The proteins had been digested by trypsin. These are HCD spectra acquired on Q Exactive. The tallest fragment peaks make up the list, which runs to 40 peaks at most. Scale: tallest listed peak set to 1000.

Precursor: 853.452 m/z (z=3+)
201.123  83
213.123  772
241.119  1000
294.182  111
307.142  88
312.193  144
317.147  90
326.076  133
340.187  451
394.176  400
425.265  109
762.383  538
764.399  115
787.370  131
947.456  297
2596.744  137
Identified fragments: 307.142 y2+ +C[Carbamidomethyl]K; 394.176 y3+ +S; 762.383 y7+; 947.456 y9+ +GQ; 787.370 b7+; 201.123 a2+; 294.182 internal-PLT-H2O; 312.193 internal-PLT
Candidate: DIELTQSPLTLSVTIGQPASISC[Carbamidomethyl]K
Estimated confidence: 60%
Neutral mass: 2557.334 Da